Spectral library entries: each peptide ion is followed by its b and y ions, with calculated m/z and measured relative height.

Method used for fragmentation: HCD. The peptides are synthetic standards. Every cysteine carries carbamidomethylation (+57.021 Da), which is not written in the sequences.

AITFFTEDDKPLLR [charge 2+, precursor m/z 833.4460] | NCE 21
mass_to_charge:175.119; intensity:171; ion:y1
mass_to_charge:185.128; intensity:76; ion:b2
mass_to_charge:286.176; intensity:162; ion:b3
mass_to_charge:433.245; intensity:124; ion:b4
mass_to_charge:498.340; intensity:402; ion:y4
mass_to_charge:580.313; intensity:121; ion:b5
mass_to_charge:617.327; intensity:181; ion:y10 2+
mass_to_charge:626.435; intensity:347; ion:y5
mass_to_charge:681.361; intensity:76; ion:b6
mass_to_charge:690.862; intensity:381; ion:y11 2+
mass_to_charge:741.385; intensity:999; ion:y12 2+
mass_to_charge:797.927; intensity:58; ion:y13 2+
mass_to_charge:810.403; intensity:97; ion:b7
mass_to_charge:856.489; intensity:204; ion:y7
mass_to_charge:925.430; intensity:92; ion:b8
mass_to_charge:985.531; intensity:205; ion:y8
mass_to_charge:1040.457; intensity:211; ion:b9
mass_to_charge:1086.579; intensity:473; ion:y9
mass_to_charge:1168.552; intensity:131; ion:b10
mass_to_charge:1233.647; intensity:307; ion:y10
mass_to_charge:1378.689; intensity:42; ion:b12
mass_to_charge:1380.716; intensity:101; ion:y11
mass_to_charge:1481.763; intensity:113; ion:y12
mass_to_charge:1491.773; intensity:96; ion:b13

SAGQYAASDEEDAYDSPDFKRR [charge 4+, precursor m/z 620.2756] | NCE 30
mass_to_charge:159.076; intensity:517; ion:b2
mass_to_charge:175.119; intensity:174; ion:y1
mass_to_charge:216.098; intensity:304; ion:b3
mass_to_charge:303.695; intensity:94; ion:y4 2+
mass_to_charge:344.156; intensity:225; ion:b4
mass_to_charge:409.735; intensity:81; ion:y6 2+
mass_to_charge:453.251; intensity:947; ion:y7 2+
mass_to_charge:507.220; intensity:296; ion:b5
mass_to_charge:510.765; intensity:546; ion:y8 2+
mass_to_charge:578.257; intensity:237; ion:b6
mass_to_charge:592.296; intensity:900; ion:y9 2+
mass_to_charge:606.383; intensity:88; ion:y4
mass_to_charge:627.815; intensity:737; ion:y10 2+
mass_to_charge:649.294; intensity:120; ion:b7
mass_to_charge:685.328; intensity:999; ion:y11 2+
mass_to_charge:749.850; intensity:515; ion:y12 2+
mass_to_charge:814.371; intensity:274; ion:y13 2+
mass_to_charge:871.884; intensity:284; ion:y14 2+
mass_to_charge:915.400; intensity:207; ion:y15 2+
mass_to_charge:950.919; intensity:164; ion:y16 2+

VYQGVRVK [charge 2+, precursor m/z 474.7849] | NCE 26
mass_to_charge:147.113; intensity:78; ion:y1
mass_to_charge:246.181; intensity:14; ion:y2
mass_to_charge:263.139; intensity:379; ion:b2
mass_to_charge:343.719; intensity:347; ion:y6 2+
mass_to_charge:391.198; intensity:141; ion:b3
mass_to_charge:402.282; intensity:87; ion:y3
mass_to_charge:425.251; intensity:588; ion:y7 2+
mass_to_charge:448.219; intensity:19; ion:b4
mass_to_charge:501.351; intensity:25; ion:y4
mass_to_charge:558.372; intensity:647; ion:y5
mass_to_charge:686.431; intensity:999; ion:y6
mass_to_charge:703.389; intensity:72; ion:b6
mass_to_charge:802.457; intensity:55; ion:b7
mass_to_charge:849.494; intensity:189; ion:y7

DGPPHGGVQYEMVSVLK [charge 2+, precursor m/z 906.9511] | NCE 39
mass_to_charge:147.113; intensity:999; ion:y1
mass_to_charge:173.056; intensity:61; ion:b2
mass_to_charge:260.197; intensity:594; ion:y2
mass_to_charge:270.108; intensity:282; ion:b3
mass_to_charge:367.161; intensity:89; ion:b4
mass_to_charge:423.199; intensity:101; ion:b9 2+
mass_to_charge:446.297; intensity:218; ion:y4
mass_to_charge:504.220; intensity:219; ion:b5
mass_to_charge:504.730; intensity:111; ion:b10 2+
mass_to_charge:545.366; intensity:64; ion:y5
mass_to_charge:561.242; intensity:134; ion:b6
mass_to_charge:569.252; intensity:151; ion:b11 2+
mass_to_charge:618.263; intensity:162; ion:b7
mass_to_charge:717.331; intensity:252; ion:b8
mass_to_charge:845.390; intensity:534; ion:b9
mass_to_charge:1008.453; intensity:213; ion:b10
mass_to_charge:1137.496; intensity:422; ion:b11

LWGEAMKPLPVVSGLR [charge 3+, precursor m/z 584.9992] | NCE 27
mass_to_charge:175.119; intensity:19; ion:y1
mass_to_charge:266.166; intensity:7; ion:y5 2+
mass_to_charge:300.171; intensity:275; ion:b2
mass_to_charge:345.224; intensity:22; ion:y3
mass_to_charge:357.192; intensity:21; ion:b3
mass_to_charge:364.227; intensity:127; ion:y7 2+
mass_to_charge:432.257; intensity:92; ion:y4
mass_to_charge:457.234; intensity:9; ion:b8 2+
mass_to_charge:469.295; intensity:12; ion:y9 2+
mass_to_charge:486.235; intensity:27; ion:b4
mass_to_charge:513.776; intensity:7; ion:b9 2+
mass_to_charge:531.325; intensity:132; ion:y5
mass_to_charge:533.343; intensity:48; ion:y10 2+
mass_to_charge:557.272; intensity:12; ion:b5
mass_to_charge:562.302; intensity:10; ion:b10 2+
mass_to_charge:598.863; intensity:28; ion:y11 2+
mass_to_charge:611.836; intensity:10; ion:b11 2+
mass_to_charge:630.393; intensity:45; ion:y6
mass_to_charge:634.381; intensity:102; ion:y12 2+
mass_to_charge:688.312; intensity:19; ion:b6
mass_to_charge:698.903; intensity:48; ion:y13 2+
mass_to_charge:727.413; intensity:999; ion:y14 2+
mass_to_charge:816.407; intensity:8; ion:b7
mass_to_charge:820.453; intensity:197; ion:y15 2+
mass_to_charge:840.530; intensity:12; ion:y8
mass_to_charge:913.460; intensity:12; ion:b8
mass_to_charge:937.583; intensity:279; ion:y9
mass_to_charge:1026.544; intensity:37; ion:b9
mass_to_charge:1065.678; intensity:15; ion:y10
mass_to_charge:1196.718; intensity:4; ion:y11
mass_to_charge:1222.665; intensity:4; ion:b11

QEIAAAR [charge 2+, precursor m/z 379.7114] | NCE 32
mass_to_charge:175.119; intensity:502; ion:y1
mass_to_charge:246.156; intensity:159; ion:y2
mass_to_charge:258.108; intensity:43; ion:b2
mass_to_charge:317.193; intensity:396; ion:y3
mass_to_charge:388.230; intensity:999; ion:y4
mass_to_charge:501.314; intensity:599; ion:y5
mass_to_charge:630.357; intensity:129; ion:y6

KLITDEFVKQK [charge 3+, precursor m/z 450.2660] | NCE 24
mass_to_charge:147.113; intensity:75; ion:y1
mass_to_charge:202.137; intensity:8; ion:y3 2+
mass_to_charge:242.186; intensity:63; ion:b2
mass_to_charge:251.671; intensity:54; ion:y4 2+
mass_to_charge:275.171; intensity:72; ion:y2
mass_to_charge:325.205; intensity:215; ion:y5 2+
mass_to_charge:350.697; intensity:10; ion:b6 2+
mass_to_charge:355.270; intensity:58; ion:b3
mass_to_charge:389.727; intensity:333; ion:y6 2+
mass_to_charge:403.266; intensity:224; ion:y3
mass_to_charge:424.232; intensity:8; ion:b7 2+
mass_to_charge:447.240; intensity:55; ion:y7 2+
mass_to_charge:456.318; intensity:24; ion:b4
mass_to_charge:497.764; intensity:326; ion:y8 2+
mass_to_charge:502.335; intensity:278; ion:y4
mass_to_charge:537.813; intensity:5; ion:b9 2+
mass_to_charge:554.306; intensity:999; ion:y9 2+
mass_to_charge:571.345; intensity:257; ion:b5
mass_to_charge:601.843; intensity:95; ion:b10 2+
mass_to_charge:610.848; intensity:971; ion:y10 2+
mass_to_charge:649.403; intensity:129; ion:y5
mass_to_charge:700.388; intensity:208; ion:b6
mass_to_charge:778.446; intensity:40; ion:y6
mass_to_charge:847.456; intensity:79; ion:b7
mass_to_charge:893.473; intensity:68; ion:y7
mass_to_charge:946.524; intensity:40; ion:b8
mass_to_charge:994.520; intensity:143; ion:y8
mass_to_charge:1074.619; intensity:18; ion:b9
mass_to_charge:1107.604; intensity:5; ion:y9

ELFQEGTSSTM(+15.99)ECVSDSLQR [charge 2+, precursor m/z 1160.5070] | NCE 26
mass_to_charge:175.119; intensity:124; ion:y1
mass_to_charge:303.178; intensity:144; ion:y2
mass_to_charge:503.294; intensity:366; ion:y4
mass_to_charge:518.261; intensity:191; ion:b4
mass_to_charge:618.321; intensity:133; ion:y5
mass_to_charge:647.304; intensity:176; ion:b5
mass_to_charge:705.353; intensity:999; ion:y6
mass_to_charge:804.421; intensity:184; ion:y7
mass_to_charge:964.452; intensity:519; ion:y8
mass_to_charge:965.909; intensity:338; ion:y17 2+
mass_to_charge:1039.444; intensity:299; ion:y18 2+
mass_to_charge:1240.530; intensity:135; ion:y10
mass_to_charge:1341.577; intensity:199; ion:y11
mass_to_charge:1428.609; intensity:609; ion:y12
mass_to_charge:1515.641; intensity:496; ion:y13
mass_to_charge:1673.711; intensity:563; ion:y15

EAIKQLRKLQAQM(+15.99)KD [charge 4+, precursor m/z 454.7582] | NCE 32
mass_to_charge:134.045; intensity:999; ion:y1
mass_to_charge:201.087; intensity:249; ion:b2
mass_to_charge:262.140; intensity:449; ion:y2
mass_to_charge:269.121; intensity:47; ion:y4 2+
mass_to_charge:304.639; intensity:112; ion:y5 2+
mass_to_charge:409.175; intensity:540; ion:y3
mass_to_charge:416.236; intensity:65; ion:y10 3+
mass_to_charge:427.266; intensity:483; ion:b11 3+
mass_to_charge:458.922; intensity:211; ion:y11 3+
mass_to_charge:501.621; intensity:972; ion:y12 3+
mass_to_charge:518.964; intensity:124; ion:b13 3+
mass_to_charge:537.234; intensity:126; ion:y4
mass_to_charge:539.315; intensity:672; ion:y13 3+
mass_to_charge:540.848; intensity:146; ion:b9 2+
mass_to_charge:561.663; intensity:186; ion:b14 3+
mass_to_charge:562.994; intensity:395; ion:y14 3+
mass_to_charge:604.877; intensity:86; ion:b10 2+
mass_to_charge:608.271; intensity:430; ion:y5
mass_to_charge:623.850; intensity:93; ion:y10 2+
mass_to_charge:640.396; intensity:144; ion:b11 2+
mass_to_charge:687.880; intensity:357; ion:y11 2+
mass_to_charge:751.927; intensity:259; ion:y12 2+

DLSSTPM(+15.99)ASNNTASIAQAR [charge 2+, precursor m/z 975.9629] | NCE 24
mass_to_charge:175.119; intensity:40; ion:y1
mass_to_charge:229.118; intensity:47; ion:b2
mass_to_charge:246.156; intensity:66; ion:y2
mass_to_charge:316.150; intensity:69; ion:b3
mass_to_charge:374.215; intensity:79; ion:y3
mass_to_charge:403.182; intensity:6; ion:b4
mass_to_charge:445.252; intensity:208; ion:y4
mass_to_charge:504.230; intensity:49; ion:b5
mass_to_charge:558.336; intensity:49; ion:y5
mass_to_charge:601.283; intensity:2; ion:b6
mass_to_charge:645.368; intensity:115; ion:y6
mass_to_charge:675.825; intensity:5; ion:y13 2+
mass_to_charge:716.405; intensity:65; ion:y7
mass_to_charge:724.352; intensity:999; ion:y14 2+
mass_to_charge:748.318; intensity:13; ion:b7
mass_to_charge:774.875; intensity:141; ion:y15 2+
mass_to_charge:817.453; intensity:45; ion:y8
mass_to_charge:818.391; intensity:36; ion:y16 2+
mass_to_charge:819.355; intensity:25; ion:b8
mass_to_charge:861.907; intensity:61; ion:y17 2+
mass_to_charge:906.387; intensity:17; ion:b9
mass_to_charge:918.449; intensity:5; ion:y18 2+
mass_to_charge:931.496; intensity:56; ion:y9
mass_to_charge:1020.430; intensity:7; ion:b10
mass_to_charge:1045.538; intensity:70; ion:y10
mass_to_charge:1132.571; intensity:118; ion:y11
mass_to_charge:1134.473; intensity:5; ion:b11
mass_to_charge:1203.608; intensity:75; ion:y12
mass_to_charge:1235.521; intensity:9; ion:b12
mass_to_charge:1306.558; intensity:13; ion:b13
mass_to_charge:1350.643; intensity:16; ion:y13
mass_to_charge:1393.590; intensity:4; ion:b14
mass_to_charge:1447.696; intensity:327; ion:y14
mass_to_charge:1506.674; intensity:9; ion:b15
mass_to_charge:1548.744; intensity:16; ion:y15
mass_to_charge:1577.711; intensity:7; ion:b16
mass_to_charge:1635.776; intensity:8; ion:y16
mass_to_charge:1705.770; intensity:5; ion:b17
mass_to_charge:1722.807; intensity:3; ion:y17
mass_to_charge:1776.807; intensity:4; ion:b18

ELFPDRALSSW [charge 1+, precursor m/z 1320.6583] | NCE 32
mass_to_charge:719.383; intensity:999; ion:y6
mass_to_charge:758.383; intensity:248; ion:b6
mass_to_charge:829.420; intensity:69; ion:b7
mass_to_charge:931.463; intensity:154; ion:y8
mass_to_charge:942.504; intensity:75; ion:b8
mass_to_charge:1029.536; intensity:61; ion:b9
mass_to_charge:1116.568; intensity:264; ion:b10
mass_to_charge:1191.616; intensity:347; ion:y10

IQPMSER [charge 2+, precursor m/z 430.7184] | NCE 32
mass_to_charge:175.119; intensity:130; ion:y1
mass_to_charge:242.150; intensity:134; ion:b2
mass_to_charge:304.162; intensity:19; ion:y2
mass_to_charge:310.147; intensity:132; ion:y5 2+
mass_to_charge:391.194; intensity:67; ion:y3
mass_to_charge:522.234; intensity:76; ion:y4
mass_to_charge:619.287; intensity:999; ion:y5
mass_to_charge:747.345; intensity:27; ion:y6

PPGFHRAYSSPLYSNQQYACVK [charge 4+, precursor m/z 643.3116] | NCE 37
mass_to_charge:136.075; intensity:999; ion:imm Y
mass_to_charge:147.113; intensity:202; ion:y1
mass_to_charge:195.113; intensity:37; ion:b2
mass_to_charge:246.181; intensity:100; ion:y2
mass_to_charge:252.134; intensity:39; ion:b3
mass_to_charge:406.212; intensity:210; ion:y3
mass_to_charge:463.735; intensity:38; ion:b8 2+
mass_to_charge:477.249; intensity:302; ion:y4
mass_to_charge:507.251; intensity:55; ion:b9 2+
mass_to_charge:550.767; intensity:543; ion:b10 2+
mass_to_charge:599.294; intensity:171; ion:b11 2+
mass_to_charge:640.312; intensity:367; ion:y5
mass_to_charge:644.311; intensity:285; ion:b17 3+
mass_to_charge:655.836; intensity:592; ion:b12 2+
mass_to_charge:737.367; intensity:126; ion:b13 2+
mass_to_charge:768.371; intensity:146; ion:y6
mass_to_charge:780.883; intensity:56; ion:b14 2+
mass_to_charge:837.905; intensity:43; ion:b15 2+
mass_to_charge:896.429; intensity:60; ion:y7
mass_to_charge:1310.664; intensity:60; ion:b12